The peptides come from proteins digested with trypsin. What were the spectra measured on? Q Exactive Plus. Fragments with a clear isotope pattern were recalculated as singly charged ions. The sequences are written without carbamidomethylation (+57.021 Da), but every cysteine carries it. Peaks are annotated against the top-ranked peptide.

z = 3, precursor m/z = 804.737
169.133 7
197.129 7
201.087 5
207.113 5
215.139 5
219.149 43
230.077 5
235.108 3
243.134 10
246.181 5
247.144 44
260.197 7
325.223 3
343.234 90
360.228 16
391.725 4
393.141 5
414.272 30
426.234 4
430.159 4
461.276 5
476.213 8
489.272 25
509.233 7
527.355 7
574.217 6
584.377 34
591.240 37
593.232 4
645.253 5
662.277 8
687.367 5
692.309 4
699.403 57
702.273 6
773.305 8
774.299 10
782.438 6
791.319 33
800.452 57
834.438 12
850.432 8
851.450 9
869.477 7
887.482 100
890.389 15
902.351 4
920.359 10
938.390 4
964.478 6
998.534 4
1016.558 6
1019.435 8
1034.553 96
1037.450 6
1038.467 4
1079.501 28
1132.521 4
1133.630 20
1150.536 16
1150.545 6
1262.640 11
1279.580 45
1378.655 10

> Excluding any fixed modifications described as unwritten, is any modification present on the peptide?
Yes. Present: deamidation on N16.

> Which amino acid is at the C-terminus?
Lysine (K).

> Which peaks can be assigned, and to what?
246.18 (y2+ +VK); 343.23 (y3+ +P); 414.27 (y4+ +A); 527.36 (y5+ +L); 584.38 (y6+ +G); 699.40 (y7+ +N(deam)); 800.45 (y8+ +T); 887.48 (y9+ +S); 1034.55 (y10+ +F); 1133.63 (y11+ +V); 247.14 (b2+ +FV); 360.23 (b3+ +I); 489.27 (b4+ +E); 687.37 (b6+ +PT); 850.43 (b7+ +Y); 964.48 (b8+ +N); 1079.50 (b9+ +D); 1150.55 (b10+ +A); 1279.58 (b11+ +E); 1378.66 (b12+ +V); 325.22 (y3-H2O+); 782.44 (y8-H2O+); 391.73 (y8-H2O++); 869.48 (y9-H2O+); 1132.52 (b10-H2O+); 219.15 (a2+); 461.28 (a4+); 169.13 (PV-CO internal); 197.13 (PV internal); 201.09 (AE internal); 207.11 (FS-CO internal); 215.14 (IE-CO internal); 230.08 (ND internal); 235.11 (FS internal); 243.13 (IE internal); 393.14 (YND internal); 430.16 (NDAE internal); 476.21 (PTYN internal); 591.24 (PTYND internal); 662.28 (PTYNDA internal)

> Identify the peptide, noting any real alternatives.
FVIEPTYNDAEVFSTN(deam)GLAPVK 99%

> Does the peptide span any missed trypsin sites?
Zero missed sites.

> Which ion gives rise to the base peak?
m/z 887.482 = y9+; the last 9 residues (STNGLAPVK), charge 1+.

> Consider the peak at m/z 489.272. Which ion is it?
The annotation at m/z 489.272 is b4+, which stands for the first 4 residues (FVIE), charge 1+.